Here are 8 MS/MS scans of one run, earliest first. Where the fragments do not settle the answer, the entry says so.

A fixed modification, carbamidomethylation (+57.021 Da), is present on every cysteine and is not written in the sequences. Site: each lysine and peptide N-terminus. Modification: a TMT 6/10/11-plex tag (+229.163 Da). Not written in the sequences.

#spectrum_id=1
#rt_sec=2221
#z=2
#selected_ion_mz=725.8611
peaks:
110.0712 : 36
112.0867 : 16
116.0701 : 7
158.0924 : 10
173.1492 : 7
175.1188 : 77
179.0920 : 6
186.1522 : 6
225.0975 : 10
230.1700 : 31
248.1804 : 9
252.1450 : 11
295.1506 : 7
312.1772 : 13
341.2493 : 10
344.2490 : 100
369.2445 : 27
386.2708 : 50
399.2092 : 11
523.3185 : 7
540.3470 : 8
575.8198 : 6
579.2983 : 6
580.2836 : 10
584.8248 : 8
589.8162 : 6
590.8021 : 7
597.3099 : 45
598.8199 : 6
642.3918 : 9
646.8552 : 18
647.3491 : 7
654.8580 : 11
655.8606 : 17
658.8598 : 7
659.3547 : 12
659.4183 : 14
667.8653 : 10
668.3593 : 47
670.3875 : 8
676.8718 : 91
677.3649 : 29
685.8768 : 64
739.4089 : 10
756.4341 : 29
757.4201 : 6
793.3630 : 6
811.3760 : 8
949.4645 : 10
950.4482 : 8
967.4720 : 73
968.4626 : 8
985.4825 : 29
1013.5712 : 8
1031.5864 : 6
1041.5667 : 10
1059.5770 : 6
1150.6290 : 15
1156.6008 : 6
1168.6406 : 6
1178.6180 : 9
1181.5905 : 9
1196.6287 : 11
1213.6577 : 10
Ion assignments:
y1 175.1188
y2 312.1772
y3 399.2092
y5 597.3099
b1 386.2708
b3 540.3470
y1-NH3 158.0924
y2-NH3 295.1506
y5-H2O 579.2983
y5-NH3 580.2836
y9-H3PO4 967.4720
b3-NH3 523.3185
b4-NH3 670.3875
b5-H3PO4 756.4341
b8-H3PO4 1041.5667
b9-H3PO4 1178.6180
b9-H3PO4(2+) 589.8162
prec-H3PO4(2+) 676.8718
internal-SH 225.0975
immonium H 110.0712
immonium R-NH3 112.0867
tag ion 230.1700
Hits: {"RPGFS(+79.97)PTSHR": "secure, 99%"}
Modifications: phosphorylation on S5
Chemical formula: C57[13C]4H97N19[15N]O19P
Bonds covered: 6 of 9
From protein: General transcription factor 3C polypeptide 2 (GTF3C2, Q8WUA4)

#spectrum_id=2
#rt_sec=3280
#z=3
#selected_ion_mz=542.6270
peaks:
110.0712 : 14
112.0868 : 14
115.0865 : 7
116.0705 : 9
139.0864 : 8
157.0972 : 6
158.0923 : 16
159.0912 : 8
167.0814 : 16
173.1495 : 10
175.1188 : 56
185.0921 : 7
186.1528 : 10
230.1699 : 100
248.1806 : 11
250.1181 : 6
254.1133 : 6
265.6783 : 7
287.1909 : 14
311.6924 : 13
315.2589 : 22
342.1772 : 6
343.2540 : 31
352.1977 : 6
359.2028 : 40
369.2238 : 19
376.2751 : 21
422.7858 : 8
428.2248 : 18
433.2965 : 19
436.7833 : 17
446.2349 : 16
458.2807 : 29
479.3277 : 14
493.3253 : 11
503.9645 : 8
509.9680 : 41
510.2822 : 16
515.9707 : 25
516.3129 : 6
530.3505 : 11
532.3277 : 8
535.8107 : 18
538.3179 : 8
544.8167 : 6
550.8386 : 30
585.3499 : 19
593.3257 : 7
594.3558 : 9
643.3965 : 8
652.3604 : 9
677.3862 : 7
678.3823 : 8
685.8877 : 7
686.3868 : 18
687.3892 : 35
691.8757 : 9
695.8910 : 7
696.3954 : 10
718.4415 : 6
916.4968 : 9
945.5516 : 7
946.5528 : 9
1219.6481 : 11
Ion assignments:
y1 175.1188
y3 359.2028
b1 343.2540
b2 458.2807
b4(2+) 436.7833
b5(2+) 493.3253
b6(2+) 550.8386
y1-NH3 158.0923
y3-NH3 342.1772
y4-H3PO4 428.2248
y8-H3PO4(2+) 535.8107
y9-H3PO4(2+) 593.3257
b7-H3PO4(2+) 585.3499
b9-H3PO4(2+) 677.3862
a1 315.2589
prec-H3PO4(3+) 509.9680
internal-DGKL 643.3965
immonium R-NH3 112.0868
tag ion 230.1699
Hits: {"IDGKLDS(+79.97)PSR": "secure, 99%"}
Modifications: phosphorylation on S7
Chemical formula: C61[13C]8H119N16[15N]2O24P
Bonds covered: 7 of 9
From protein: Phospholipid transfer protein C2CD2L (C2CD2L, O14523)

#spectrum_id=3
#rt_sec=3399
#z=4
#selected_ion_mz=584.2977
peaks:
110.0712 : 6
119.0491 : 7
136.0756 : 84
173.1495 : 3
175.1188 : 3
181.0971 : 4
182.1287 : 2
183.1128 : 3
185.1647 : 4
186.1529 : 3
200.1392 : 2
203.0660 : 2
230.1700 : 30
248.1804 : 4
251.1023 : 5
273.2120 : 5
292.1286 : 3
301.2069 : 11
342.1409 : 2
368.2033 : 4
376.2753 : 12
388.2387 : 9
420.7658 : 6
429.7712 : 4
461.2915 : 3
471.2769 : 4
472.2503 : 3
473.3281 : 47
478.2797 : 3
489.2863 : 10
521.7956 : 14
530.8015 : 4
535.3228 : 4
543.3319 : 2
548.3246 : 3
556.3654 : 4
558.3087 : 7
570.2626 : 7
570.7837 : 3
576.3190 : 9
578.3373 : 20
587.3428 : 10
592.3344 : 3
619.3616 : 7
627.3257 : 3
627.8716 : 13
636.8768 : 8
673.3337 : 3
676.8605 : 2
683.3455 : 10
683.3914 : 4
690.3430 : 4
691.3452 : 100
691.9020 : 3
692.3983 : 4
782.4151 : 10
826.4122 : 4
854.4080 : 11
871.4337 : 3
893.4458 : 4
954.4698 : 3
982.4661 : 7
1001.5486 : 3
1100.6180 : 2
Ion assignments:
y1 376.2753
y2 473.3281
y7(2+) 570.7837
y8(2+) 627.3257
y9(2+) 676.8605
b1 301.2069
b2 388.2387
b3 489.2863
b4 576.3190
b5 691.3452
b6 854.4080
b7 982.4661
y3-H3PO4 556.3654
y5-H3PO4(2+) 420.7658
y6-H3PO4(2+) 478.2797
y7-H3PO4(2+) 521.7956
y8-H3PO4(2+) 578.3373
y9-H3PO4(2+) 627.8716
y10-H3PO4(2+) 691.9020
b3-H2O 471.2769
b4-H2O 558.3087
b5-H2O 673.3337
a1 273.2120
a3 461.2915
a4 548.3246
a6 826.4122
a7 954.4698
internal-SD 203.0660
internal-YQ 292.1286
internal-ISDR 472.2503
immonium Y 136.0756
tag ion 230.1700
y10-H3PO4(2+)+i 692.3983
Hits: {"ASTSDYQVISDRQT(+79.97)PK": "secure, 98%"}
Modifications: phosphorylation on T14
Chemical formula: C91[13C]8H163N24[15N]2O36P
Bonds covered: 11 of 15
From protein: Nucleoporin NUP35 (NUP35, Q8NFH5)

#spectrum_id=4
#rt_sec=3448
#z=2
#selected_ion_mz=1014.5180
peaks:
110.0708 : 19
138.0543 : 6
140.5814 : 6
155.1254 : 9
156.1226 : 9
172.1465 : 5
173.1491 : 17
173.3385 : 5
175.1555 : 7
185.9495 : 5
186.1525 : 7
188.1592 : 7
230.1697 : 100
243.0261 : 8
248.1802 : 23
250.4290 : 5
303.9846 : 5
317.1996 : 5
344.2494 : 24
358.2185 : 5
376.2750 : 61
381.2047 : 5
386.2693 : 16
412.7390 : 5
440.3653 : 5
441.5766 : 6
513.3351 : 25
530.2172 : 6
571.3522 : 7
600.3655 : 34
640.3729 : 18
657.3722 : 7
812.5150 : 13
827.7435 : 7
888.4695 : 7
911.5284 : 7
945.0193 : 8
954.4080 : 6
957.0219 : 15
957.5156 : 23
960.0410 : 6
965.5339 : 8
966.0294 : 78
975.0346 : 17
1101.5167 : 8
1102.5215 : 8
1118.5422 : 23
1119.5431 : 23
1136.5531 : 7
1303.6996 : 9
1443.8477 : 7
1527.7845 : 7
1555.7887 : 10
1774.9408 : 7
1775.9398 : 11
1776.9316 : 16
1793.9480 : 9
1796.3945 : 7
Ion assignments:
y1 376.2750
y2 513.3351
y3 600.3655
y5 812.5150
b1 386.2693
b3 571.3522
b4-H3PO4 640.3729
b8-H3PO4 1118.5422
prec-H3PO4(2+) 965.5339
immonium H 110.0708
tag ion 230.1697
b8-H3PO4+i 1119.5431
Hits: {"RQGS(+79.97)FSEDVISHK": "uncertain, 60%", "RQGSFS(+79.97)EDVISHK": "outside chance, 35%"}
From protein: Microtubule-actin cross-linking factor 1, isoforms 1/2/3/4/5 (MACF1, Q9UPN3)

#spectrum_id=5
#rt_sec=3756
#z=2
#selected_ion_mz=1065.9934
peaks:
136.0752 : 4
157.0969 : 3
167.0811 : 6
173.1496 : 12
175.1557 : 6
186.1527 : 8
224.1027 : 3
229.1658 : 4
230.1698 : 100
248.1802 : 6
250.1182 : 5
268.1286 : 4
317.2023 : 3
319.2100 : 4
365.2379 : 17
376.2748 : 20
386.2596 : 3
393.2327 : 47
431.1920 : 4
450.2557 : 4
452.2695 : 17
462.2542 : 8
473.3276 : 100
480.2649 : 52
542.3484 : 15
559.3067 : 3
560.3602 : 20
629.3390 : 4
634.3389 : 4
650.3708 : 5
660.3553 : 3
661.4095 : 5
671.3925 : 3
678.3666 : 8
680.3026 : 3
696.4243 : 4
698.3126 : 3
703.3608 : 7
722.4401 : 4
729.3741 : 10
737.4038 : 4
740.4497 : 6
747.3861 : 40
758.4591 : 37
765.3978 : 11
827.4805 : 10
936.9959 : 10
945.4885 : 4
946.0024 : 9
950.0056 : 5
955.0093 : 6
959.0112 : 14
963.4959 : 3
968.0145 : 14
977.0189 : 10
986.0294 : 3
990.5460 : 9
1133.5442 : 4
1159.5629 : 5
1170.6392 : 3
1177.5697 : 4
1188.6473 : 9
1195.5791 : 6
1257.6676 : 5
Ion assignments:
y1 376.2748
y2 473.3276
y3 560.3602
y4 661.4095
y5 758.4591
b1 393.2327
b2 480.2649
b4 678.3666
y3-H2O 542.3484
y5-H2O 740.4497
y6-H3PO4 827.4805
y7-H3PO4 990.5460
y9-H3PO4 1188.6473
b2-H2O 462.2542
b3-H2O 559.3067
b4-H2O 660.3553
b5-H3PO4 747.3861
b7-H3PO4 945.4885
a1 365.2379
a2 452.2695
a4 650.3708
immonium Y 136.0752
tag ion 230.1698
Hits: {"YSPTS(+79.97)PTYS(+79.97)PTSPK": "probable, 90%", "YSPTSPT(+79.97)YS(+79.97)PTSPK": "outside chance, 10%"}
Modifications: phosphorylation on S5 and phosphorylation on S9
Chemical formula: C84[13C]8H143N17[15N]2O34P2
Bonds covered: 8 of 13
From protein: DNA-directed RNA polymerase II subunit RPB1 (POLR2A, P24928)

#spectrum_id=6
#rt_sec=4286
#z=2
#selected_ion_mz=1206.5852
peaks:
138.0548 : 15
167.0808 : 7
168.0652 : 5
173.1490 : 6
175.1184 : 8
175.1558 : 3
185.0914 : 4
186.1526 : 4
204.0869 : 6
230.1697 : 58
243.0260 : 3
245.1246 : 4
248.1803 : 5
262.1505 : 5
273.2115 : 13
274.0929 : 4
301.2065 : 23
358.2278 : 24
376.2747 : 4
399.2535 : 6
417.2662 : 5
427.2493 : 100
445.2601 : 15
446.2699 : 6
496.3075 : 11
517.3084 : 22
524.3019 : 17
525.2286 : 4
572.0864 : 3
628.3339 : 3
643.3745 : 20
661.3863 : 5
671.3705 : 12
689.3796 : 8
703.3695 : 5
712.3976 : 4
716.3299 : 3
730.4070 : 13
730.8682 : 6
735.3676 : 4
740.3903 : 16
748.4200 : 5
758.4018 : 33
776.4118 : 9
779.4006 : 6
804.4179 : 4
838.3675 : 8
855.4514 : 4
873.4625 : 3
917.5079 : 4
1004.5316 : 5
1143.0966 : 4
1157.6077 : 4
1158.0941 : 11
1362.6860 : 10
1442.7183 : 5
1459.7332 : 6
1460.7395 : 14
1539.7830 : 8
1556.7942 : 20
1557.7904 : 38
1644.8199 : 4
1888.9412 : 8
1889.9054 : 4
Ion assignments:
y1 175.1184
y2 262.1505
y4 446.2699
y5 517.3084
y7 703.3695
y8 804.4179
y9 917.5079
y10 1004.5316
y14 1362.6860
y15 1459.7332
y16 1556.7942
b1 301.2065
b2 358.2278
b3 525.2286
y2-NH3 245.1246
y6-H2O 628.3339
y15-NH3 1442.7183
b3-H3PO4 427.2493
b4-H3PO4 524.3019
b5-H3PO4 671.3705
b6-H3PO4 758.4018
b6-H2O 838.3675
b7-H3PO4 855.4514
a1 273.2115
prec-H3PO4(2+) 1157.6077
internal-SP-H2O 167.0808
internal-SP 185.0914
tag ion 230.1697
Hits: {"AGS(+79.97)PFSPPPSSSSLTGEAAISR": "probable, 90%", "AGSPFS(+79.97)PPPSSSSLTGEAAISR": "outside chance, 10%"}
Modifications: phosphorylation on S3
Chemical formula: C98[13C]4H164N26[15N]O38P
Bonds covered: 14 of 21
From protein: PDZ and LIM domain protein 2 (PDLIM2, Q96JY6)

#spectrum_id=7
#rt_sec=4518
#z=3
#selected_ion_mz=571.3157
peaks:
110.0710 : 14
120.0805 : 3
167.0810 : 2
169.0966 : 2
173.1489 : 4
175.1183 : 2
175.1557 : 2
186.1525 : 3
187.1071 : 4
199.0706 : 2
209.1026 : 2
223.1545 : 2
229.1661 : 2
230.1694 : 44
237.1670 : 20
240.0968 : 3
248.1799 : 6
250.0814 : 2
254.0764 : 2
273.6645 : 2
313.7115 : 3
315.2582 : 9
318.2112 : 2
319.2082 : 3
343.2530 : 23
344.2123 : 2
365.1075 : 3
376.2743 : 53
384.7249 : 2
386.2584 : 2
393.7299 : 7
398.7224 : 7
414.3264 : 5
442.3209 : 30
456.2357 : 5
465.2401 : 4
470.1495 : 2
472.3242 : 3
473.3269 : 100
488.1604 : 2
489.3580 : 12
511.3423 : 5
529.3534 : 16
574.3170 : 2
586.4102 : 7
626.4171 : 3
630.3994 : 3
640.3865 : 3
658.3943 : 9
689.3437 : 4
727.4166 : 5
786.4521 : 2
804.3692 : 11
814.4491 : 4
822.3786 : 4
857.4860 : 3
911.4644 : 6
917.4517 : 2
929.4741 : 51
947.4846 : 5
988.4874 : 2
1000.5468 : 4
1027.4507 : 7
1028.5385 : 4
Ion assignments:
y1 376.2743
y2 473.3269
y2(2+) 237.1670
y3 586.4102
b1 343.2530
b2 442.3209
b3 529.3534
b4 658.3943
b7 1027.4507
b3-H2O 511.3423
b4-H2O 640.3865
b5-H3PO4 727.4166
b6-H3PO4 814.4491
b7-H3PO4 929.4741
b8-H3PO4 1028.5385
a1 315.2582
a2 414.3264
a4 630.3994
internal-VS-H2O 169.0966
internal-VS 187.1071
tag ion 230.1694
Hits: {"LVSES(+79.97)SDVLPK": "favoured, 70%", "LVSESS(+79.97)DVLPK": "outside chance, 30%"}
From protein: Keratin, type II cytoskeletal 8 (KRT8, P05787)

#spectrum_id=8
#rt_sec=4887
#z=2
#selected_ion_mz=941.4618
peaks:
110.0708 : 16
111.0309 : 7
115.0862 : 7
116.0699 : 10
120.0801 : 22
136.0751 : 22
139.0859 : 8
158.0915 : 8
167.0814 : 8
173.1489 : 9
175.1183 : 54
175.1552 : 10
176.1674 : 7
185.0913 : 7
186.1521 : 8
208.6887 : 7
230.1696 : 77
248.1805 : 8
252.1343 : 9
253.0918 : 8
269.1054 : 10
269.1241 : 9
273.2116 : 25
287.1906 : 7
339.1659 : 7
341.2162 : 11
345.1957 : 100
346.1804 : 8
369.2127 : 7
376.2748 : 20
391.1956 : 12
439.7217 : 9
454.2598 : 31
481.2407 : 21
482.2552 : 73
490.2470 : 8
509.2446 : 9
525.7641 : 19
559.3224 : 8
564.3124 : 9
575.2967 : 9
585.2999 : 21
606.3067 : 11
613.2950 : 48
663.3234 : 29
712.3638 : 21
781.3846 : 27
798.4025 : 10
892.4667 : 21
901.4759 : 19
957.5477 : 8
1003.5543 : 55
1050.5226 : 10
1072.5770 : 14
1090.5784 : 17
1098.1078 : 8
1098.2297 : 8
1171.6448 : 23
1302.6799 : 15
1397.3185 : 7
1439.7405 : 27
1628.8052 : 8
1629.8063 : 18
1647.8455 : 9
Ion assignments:
y1 175.1183
y4 564.3124
y9 1003.5543
b1 345.1957
b2 482.2552
b3 613.2950
b4 712.3638
y1-NH3 158.0915
y10-H3PO4 1072.5770
y11-H3PO4 1171.6448
y12-H3PO4 1302.6799
y13-H3PO4 1439.7405
b5-H3PO4 781.3846
b7-H3PO4(2+) 490.2470
b8-H3PO4 1050.5226
b8-H3PO4(2+) 525.7641
b9-H3PO4(2+) 575.2967
a2 454.2598
a3 585.2999
prec-H3PO4(2+) 892.4667
internal-HM 269.1054
internal-PTAV 369.2127
immonium H 110.0708
immonium F 120.0801
tag ion 230.1696
Hits: {"DHMVS(+79.97)PTAVAFLER": "secure, 99%"}
Modifications: phosphorylation on S5
Chemical formula: C77[13C]4H130N20[15N]O26PS
Bonds covered: 7 of 13
From protein: Syntaxin-10 (STX10, O60499)

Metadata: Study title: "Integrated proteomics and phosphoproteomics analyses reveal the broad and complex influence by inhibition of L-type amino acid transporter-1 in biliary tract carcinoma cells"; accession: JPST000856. The sample was obtained from Homo sapiens. The proteins had been digested by trypsin. The mass spectrometer was Q Exactive.